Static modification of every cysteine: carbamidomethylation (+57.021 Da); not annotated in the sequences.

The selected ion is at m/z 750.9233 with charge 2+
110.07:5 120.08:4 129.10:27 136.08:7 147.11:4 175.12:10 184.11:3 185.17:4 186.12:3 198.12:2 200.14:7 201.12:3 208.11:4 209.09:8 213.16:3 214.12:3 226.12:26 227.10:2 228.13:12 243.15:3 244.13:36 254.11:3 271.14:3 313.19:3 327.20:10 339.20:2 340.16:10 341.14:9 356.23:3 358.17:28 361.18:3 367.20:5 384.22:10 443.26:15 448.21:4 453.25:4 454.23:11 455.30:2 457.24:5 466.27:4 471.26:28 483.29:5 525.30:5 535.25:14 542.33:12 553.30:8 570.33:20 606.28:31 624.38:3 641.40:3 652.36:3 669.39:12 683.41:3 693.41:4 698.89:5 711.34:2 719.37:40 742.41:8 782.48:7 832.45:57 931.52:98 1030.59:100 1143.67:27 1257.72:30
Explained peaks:
m/z 175.12: y1
m/z 185.17: internal IV-CO
m/z 200.14: internal NI-CO
m/z 213.16: internal IV
m/z 226.12: b2-H2O
m/z 227.10: b2-NH3
m/z 228.13: internal NI
m/z 243.15: internal KN
m/z 244.13: b2
m/z 327.20: internal NIV
m/z 340.16: b3-H2O
m/z 341.14: b3-NH3
m/z 356.23: internal KNI
m/z 358.17: b3
m/z 361.18: y3
m/z 443.26: a4
m/z 448.21: y4
m/z 453.25: b4-H2O
m/z 454.23: b4-NH3
m/z 455.30: internal KNIV
m/z 466.27: y9²⁺
m/z 471.26: b4
m/z 535.25: y5
m/z 542.33: a5
m/z 553.30: b5-NH3
m/z 570.33: b5
m/z 606.28: y6
m/z 641.40: a6
m/z 652.36: b6-NH3
m/z 669.39: b6
m/z 693.41: y13²⁺
m/z 719.37: y7
m/z 742.41: precursor-NH3²⁺
m/z 782.48: b7
m/z 832.45: y8
m/z 931.52: y9
m/z 1030.59: y10
m/z 1143.67: y11
m/z 1257.72: y12
Best hit: DKNIVVILASSGER (99%)
Modified residues: none; Elemental formula: C64H113N19O22; Calculated monoisotopic mass: 1499.8308 Da; Precursor mass error: +0.9 ppm; Intensity explained: 85%; From protein: Cysteine synthase (cysK, A0A6L9JIC4); Precursor neutral mass: 1499.832 Da; Order taken from the database: G12-E13

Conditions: The origin of the sample is Photorhabdus laumondii. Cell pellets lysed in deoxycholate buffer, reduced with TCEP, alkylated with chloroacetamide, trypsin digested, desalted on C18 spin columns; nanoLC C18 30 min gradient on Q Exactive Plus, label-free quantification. Proteins were digested with trypsin.